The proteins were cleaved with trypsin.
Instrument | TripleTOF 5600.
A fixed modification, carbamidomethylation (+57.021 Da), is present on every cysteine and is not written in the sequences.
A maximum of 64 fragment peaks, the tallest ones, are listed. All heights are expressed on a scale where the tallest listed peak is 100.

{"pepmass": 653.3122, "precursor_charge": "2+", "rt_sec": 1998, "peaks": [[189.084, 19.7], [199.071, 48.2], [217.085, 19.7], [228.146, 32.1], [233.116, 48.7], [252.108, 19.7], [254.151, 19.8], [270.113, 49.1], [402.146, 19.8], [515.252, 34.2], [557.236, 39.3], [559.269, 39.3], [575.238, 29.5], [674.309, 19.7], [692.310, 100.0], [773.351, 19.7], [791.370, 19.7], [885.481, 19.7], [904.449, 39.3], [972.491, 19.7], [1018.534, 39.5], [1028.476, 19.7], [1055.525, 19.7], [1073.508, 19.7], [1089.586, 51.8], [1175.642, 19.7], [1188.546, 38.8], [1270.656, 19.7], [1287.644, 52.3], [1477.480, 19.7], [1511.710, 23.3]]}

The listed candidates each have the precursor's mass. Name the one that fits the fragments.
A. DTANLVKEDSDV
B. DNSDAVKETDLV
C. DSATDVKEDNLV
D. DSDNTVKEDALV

The answer is A.

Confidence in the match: very strong, 99%
Interpreted peaks: 189.08 (a2); 199.07 (b2-H2O); 217.09 (b2); 233.12 (y2); 270.11 (b3-H2O); 515.25 (b5); 674.31 (y6-H2O); 692.31 (y6); 791.37 (y7); 904.45 (y8); 1073.51 (b10); 1188.55 (b11)